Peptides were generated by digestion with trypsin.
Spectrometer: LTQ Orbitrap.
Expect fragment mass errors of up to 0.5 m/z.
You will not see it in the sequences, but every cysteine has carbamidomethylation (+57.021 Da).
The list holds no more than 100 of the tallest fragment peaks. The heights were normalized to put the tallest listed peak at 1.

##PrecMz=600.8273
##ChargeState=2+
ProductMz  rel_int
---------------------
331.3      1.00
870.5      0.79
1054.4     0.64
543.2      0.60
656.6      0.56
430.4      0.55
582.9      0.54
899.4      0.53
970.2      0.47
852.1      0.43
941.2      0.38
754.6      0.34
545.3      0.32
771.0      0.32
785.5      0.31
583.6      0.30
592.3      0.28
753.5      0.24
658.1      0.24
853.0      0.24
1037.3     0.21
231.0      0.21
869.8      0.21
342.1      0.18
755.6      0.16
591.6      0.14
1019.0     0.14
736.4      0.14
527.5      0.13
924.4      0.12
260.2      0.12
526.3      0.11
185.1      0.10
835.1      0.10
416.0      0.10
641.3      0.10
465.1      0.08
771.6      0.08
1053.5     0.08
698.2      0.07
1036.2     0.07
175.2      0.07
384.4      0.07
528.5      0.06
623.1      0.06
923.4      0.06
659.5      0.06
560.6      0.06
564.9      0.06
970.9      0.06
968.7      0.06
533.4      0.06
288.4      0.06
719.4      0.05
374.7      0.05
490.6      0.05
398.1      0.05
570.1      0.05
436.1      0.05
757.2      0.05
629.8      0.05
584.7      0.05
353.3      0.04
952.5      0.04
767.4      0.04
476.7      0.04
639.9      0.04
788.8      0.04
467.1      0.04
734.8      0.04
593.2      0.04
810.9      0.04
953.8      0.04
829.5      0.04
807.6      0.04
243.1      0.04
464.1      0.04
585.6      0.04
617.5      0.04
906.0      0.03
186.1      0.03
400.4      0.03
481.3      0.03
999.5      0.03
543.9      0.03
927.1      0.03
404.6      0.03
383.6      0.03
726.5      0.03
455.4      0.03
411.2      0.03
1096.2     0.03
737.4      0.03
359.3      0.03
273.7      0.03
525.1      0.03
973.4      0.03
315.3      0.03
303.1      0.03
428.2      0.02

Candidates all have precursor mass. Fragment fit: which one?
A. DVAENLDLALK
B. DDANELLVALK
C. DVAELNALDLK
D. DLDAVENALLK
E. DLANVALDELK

B: DDANELLVALK.

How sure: firm
Assigned peaks: y(2) = 260.2 | y(3) = 331.3 | y(4) = 430.4 | y(5) = 543.2 | y(6) = 656.6 | y(7) = 785.5 | y(8) = 899.4 | y(9) = 970.2 | b(2) = 231.0 | b(4) = 416.0 | b(5) = 545.3 | b(6) = 658.1 | b(7) = 771.0 | b(8) = 870.5 | b(9) = 941.2 | b(10) = 1054.4 | y(2)-NH3 = 243.1 | y(5)-NH3 = 526.3 | y(7)-H2O = 767.4 | y(9)-H2O = 952.5 | b(4)-H2O = 398.1 | b(6)-NH3 = 641.3 | b(9)-H2O = 923.4 | b(9)-NH3 = 924.4 | b(10)-NH3 = 1037.3 | precursor-H2O++ = 591.6